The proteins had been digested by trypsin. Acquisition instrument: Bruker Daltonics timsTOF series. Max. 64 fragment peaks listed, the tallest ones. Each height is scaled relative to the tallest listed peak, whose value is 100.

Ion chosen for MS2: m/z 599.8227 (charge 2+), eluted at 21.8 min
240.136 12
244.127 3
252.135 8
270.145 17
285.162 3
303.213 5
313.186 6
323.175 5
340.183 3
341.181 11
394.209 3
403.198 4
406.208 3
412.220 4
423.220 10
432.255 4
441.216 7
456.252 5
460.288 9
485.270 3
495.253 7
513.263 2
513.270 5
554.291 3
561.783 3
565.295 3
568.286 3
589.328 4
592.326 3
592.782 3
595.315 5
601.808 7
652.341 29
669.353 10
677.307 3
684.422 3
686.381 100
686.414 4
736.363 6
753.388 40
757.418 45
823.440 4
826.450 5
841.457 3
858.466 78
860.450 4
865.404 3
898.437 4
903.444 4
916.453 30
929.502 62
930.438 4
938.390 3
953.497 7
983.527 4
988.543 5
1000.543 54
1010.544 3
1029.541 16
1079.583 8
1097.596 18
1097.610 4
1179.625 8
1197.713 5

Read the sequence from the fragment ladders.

The neutral mass of the precursor (m/z 599.8227, 2+) is 1197.631 Da.

The y ions, taken from the C-terminus, build up from water plus a proton (19.018):
y 460.288: +441.270 = a gap, left open
y 589.328: +129.040 = E
y 686.381: +97.053 = P
y 757.418: +71.037 = A
y 858.466: +101.048 = T
y 929.502: +71.036 = A
y 1000.543: +71.041 = A
y 1097.596: +97.053 = P
Last y -> MH+ (whole peptide): 101.04 = T

b ladder (N-terminus first), start = proton (1.007):
b 270.145: +269.138 = a gap, left open
b 341.181: +71.036 = A
b 513.270: +172.089 = tentatively A + T, order unknown
b 953.497: +440.227 = a gap, left open
Step from the final b ion to the whole peptide (MH+ - H2O): 227.13 = tentatively A + R, or L/I + N, or Q + V, order unknown

Given the precursor mass, the b ion at 953.497 and the y ion at 460.288 break bonds that are 214.14 apart: tentatively L/I + T, order unknown

Putting the steps together: TPAATAPE[214.14][227.13]. This is not a full sequence.

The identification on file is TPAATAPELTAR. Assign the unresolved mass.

214.14: LT, 214.132 by calculation
227.13: AR, 227.138 by calculation
The whole peptide comes to 1197.635 Da, against 1197.631 measured.

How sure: high
Fragment annotation: internal-PAA = 240.136, internal-AAT = 244.127, b(3)-H2O = 252.135, b(3) = 270.145, a(4) = 313.186, b(4)-H2O = 323.175, b(4) = 341.181, internal-PAATA = 412.220, y(9)-H2O++ = 456.252, y(4) = 460.288, a(6) = 485.270, b(6)-H2O = 495.253, b(6) = 513.270, y(5) = 589.328, y(6)-NH3 = 669.353, y(6) = 686.381, y(7) = 757.418, y(8) = 858.466, y(9) = 929.502, b(10) = 953.497, y(10)-NH3 = 983.527, y(10) = 1000.543, y(11)-H2O = 1079.583, y(11) = 1097.596